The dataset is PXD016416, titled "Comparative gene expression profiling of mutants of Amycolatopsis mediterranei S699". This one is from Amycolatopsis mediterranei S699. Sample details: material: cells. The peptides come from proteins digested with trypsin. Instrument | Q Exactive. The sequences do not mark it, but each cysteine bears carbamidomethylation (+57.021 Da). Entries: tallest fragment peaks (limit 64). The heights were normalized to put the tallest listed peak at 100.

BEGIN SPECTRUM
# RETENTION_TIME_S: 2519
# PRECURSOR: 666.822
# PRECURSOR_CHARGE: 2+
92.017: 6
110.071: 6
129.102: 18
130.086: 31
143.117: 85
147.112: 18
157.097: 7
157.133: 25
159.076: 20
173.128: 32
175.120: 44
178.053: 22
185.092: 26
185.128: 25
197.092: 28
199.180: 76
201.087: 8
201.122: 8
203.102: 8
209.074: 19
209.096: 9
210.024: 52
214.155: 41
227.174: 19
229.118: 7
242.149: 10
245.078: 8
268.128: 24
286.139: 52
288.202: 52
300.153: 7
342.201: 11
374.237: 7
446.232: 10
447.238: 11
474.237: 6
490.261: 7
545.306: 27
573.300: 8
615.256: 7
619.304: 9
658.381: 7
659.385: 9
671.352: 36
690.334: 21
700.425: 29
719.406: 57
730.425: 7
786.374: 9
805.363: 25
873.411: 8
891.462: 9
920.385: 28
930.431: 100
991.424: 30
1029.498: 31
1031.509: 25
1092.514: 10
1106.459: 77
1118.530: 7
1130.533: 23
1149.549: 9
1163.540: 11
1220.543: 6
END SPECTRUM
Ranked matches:
1) TTTVGSDGYYLR | 90%
Formula: C58H89N15O21
Bond coverage: 8 of 11
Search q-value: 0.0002
Measured neutral mass: 1331.629 Da
Residues the ladder does not order: G8-Y10
Fragment ions:
175.120: y1
185.092: b2-H2O
203.102: b2
286.139: b3-H2O
288.202: y2
671.352: y5
786.374: y6
873.411: y7
930.431: y8
1029.498: y9
1130.533: y10